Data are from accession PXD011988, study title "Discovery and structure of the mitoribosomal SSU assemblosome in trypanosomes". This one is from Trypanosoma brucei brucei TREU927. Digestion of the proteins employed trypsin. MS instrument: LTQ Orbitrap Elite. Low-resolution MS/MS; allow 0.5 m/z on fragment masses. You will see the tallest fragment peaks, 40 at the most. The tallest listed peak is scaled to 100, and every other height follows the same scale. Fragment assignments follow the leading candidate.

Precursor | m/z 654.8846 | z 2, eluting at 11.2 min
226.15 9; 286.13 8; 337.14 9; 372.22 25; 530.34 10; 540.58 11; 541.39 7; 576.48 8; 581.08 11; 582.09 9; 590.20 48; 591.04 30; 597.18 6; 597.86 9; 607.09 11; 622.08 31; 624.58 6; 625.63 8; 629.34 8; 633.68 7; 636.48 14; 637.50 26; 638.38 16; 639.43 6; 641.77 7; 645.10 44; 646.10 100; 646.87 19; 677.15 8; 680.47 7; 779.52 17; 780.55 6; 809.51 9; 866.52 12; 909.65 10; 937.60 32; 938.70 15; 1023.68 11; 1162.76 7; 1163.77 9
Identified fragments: 372.22 y3 | 530.34 y5 | 629.34 y6 | 1023.68 y10 | 590.20 y11++ | 286.13 b2 | 680.47 b6 | 779.52 b7 | 866.52 b8 | 937.60 b9 | 809.51 y8-H2O | 909.65 y9-NH3 or a9 | 646.10 precursor-H2O++ | 780.55 b7 isotope | 938.70 b9 isotope
Peptide matches:
1) ERPVVVVSAPQK (near certain)
Mods: none
Precursor mass error: -1.1 ppm
Bonds covered: 6 of 11
Species: Trypanosoma brucei
Neutral mass: 1307.755 Da
Order not fixed by the main ion series: P3-V6, P10-K12